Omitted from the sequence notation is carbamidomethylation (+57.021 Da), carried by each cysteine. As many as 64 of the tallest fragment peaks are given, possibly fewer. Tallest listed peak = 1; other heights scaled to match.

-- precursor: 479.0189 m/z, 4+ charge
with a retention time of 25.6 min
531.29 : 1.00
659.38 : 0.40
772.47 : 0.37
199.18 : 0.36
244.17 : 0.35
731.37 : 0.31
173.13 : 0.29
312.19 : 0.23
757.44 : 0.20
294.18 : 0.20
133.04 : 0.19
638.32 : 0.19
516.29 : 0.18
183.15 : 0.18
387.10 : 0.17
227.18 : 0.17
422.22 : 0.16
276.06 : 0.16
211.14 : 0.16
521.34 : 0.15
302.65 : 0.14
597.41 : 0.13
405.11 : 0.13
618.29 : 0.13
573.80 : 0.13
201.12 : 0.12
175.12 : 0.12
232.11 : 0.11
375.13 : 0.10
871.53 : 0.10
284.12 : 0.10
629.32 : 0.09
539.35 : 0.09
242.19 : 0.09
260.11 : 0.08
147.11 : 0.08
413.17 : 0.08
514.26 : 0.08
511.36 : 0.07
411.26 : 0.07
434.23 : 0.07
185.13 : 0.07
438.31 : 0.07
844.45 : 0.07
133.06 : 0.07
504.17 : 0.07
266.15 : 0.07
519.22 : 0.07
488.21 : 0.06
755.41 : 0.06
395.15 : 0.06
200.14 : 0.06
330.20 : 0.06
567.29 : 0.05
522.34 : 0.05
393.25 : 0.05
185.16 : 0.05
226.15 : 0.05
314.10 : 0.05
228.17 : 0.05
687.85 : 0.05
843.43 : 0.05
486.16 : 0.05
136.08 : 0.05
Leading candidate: KVPLTVEDCVIKPGTTR (0.99)
PTMs: only the fixed ones
Chemical formula: C83H145N23O26S
Matched intensity: 53%
Bonds covered: 12 of 16
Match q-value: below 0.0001
Precursor neutral mass: 1912.046 Da
Stretches of unproven order: K1-V2, P3-L4, G14-T16
Fragment assignments:
ion	m/z
y1	175.12
y4	434.23
y5	531.29
y5^2+	266.15
y6	659.38
y6^2+	330.20
y7	772.47
y8	871.53
y9^2+	516.29
y10^2+	573.80
y11^2+	638.32
y12^2+	687.85
b2	228.17
b4	438.31
b5	539.35
y5-17	514.26
y11-18^2+	629.32
b2-17	211.14
b5-18	521.34
a5	511.36
internal-PLT-18	294.18
internal-PLT	312.19
internal-DCV	375.13
internal-EDC-18	387.10
internal-EDC	405.11
internal-VPLT	411.26
internal-DCVI	488.21
internal-VEDC	504.17
immonium C(cam)	133.04

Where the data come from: In terms of species, the sample is from Echinococcus multilocularis. Experimental condition: material: metacestode vesicle tissue; method: nanoLC C18, Q Exactive, data-dependent label-free. The proteins had been digested by trypsin. The experiment used HCD for fragmentation.